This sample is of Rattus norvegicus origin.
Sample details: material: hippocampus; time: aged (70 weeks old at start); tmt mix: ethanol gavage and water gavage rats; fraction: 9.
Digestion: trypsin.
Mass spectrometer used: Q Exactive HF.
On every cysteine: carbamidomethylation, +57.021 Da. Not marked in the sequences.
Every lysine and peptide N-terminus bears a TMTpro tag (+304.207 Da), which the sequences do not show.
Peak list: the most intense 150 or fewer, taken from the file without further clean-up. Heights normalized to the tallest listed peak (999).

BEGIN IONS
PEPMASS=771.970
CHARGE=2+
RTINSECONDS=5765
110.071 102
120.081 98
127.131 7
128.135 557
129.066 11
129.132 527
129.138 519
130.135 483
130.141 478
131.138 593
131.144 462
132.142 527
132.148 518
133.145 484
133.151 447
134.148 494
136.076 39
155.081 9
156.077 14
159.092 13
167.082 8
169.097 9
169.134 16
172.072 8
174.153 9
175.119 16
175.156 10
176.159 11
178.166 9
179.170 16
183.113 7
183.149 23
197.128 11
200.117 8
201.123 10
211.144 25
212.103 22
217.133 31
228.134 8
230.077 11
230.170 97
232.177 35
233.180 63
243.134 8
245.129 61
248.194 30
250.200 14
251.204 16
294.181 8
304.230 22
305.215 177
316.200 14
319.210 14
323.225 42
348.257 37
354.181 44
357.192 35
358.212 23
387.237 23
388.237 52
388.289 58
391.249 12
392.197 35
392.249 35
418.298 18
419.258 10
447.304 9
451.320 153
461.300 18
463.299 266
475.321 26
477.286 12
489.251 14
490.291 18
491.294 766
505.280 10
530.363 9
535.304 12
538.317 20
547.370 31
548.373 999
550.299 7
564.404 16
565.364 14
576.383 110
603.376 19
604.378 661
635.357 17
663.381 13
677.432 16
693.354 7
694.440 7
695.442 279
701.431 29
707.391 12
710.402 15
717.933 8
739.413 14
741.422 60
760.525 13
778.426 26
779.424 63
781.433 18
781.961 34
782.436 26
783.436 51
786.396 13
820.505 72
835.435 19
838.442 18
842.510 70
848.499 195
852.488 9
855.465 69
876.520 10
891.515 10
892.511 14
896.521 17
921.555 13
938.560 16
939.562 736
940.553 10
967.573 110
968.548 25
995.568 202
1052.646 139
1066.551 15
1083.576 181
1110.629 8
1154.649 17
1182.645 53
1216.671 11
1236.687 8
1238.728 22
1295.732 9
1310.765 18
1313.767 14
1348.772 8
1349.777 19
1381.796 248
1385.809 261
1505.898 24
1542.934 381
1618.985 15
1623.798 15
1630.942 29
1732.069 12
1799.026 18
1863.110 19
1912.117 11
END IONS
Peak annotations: y2 = 548.373; b1 = 491.294; y5 = 939.562; b2 = 604.378; reporter = 131.138; reporter = 128.135; reporter = 129.132; reporter = 132.142; reporter = 129.138; reporter = 132.148; reporter = 134.148; reporter = 133.145; reporter = 130.135; reporter = 130.141; reporter = 131.144; reporter = 133.151; precursor = 1542.934; y3 = 695.442; a1 = 463.299; b5 = 995.568; b4 = 848.499; tag ion = 305.215; y1 = 451.320; y6 = 1052.646; a2 = 576.383; a5 = 967.573; immonium F = 120.081; a4 = 820.505; y4 = 842.510; internal PF = 245.129; internal PFF = 392.197; internal PF-CO = 217.133; b3 = 701.431; internal LP = 211.144; internal LPF = 358.212; internal LP-CO = 183.149; y3-H2O = 677.432; internal PFFP = 489.251; immonium W = 159.092; internal LPFF = 505.280; y2-H2O = 530.363; reporter = 127.131
Candidates, best first:
* WLPFFPK - 99%
Modifications: only the fixed ones | Molecular formula: C67[13C]14H117N11[15N]4O14 | Monoisotopic mass: 1541.9256 Da | Intensity explained: 80% | Backbone bonds with an ion: 6 of 6 | From protein: Rho guanine nucleotide exchange factor 11 (Arhgef11, Q9ES67) | Neutral mass: 1541.925 Da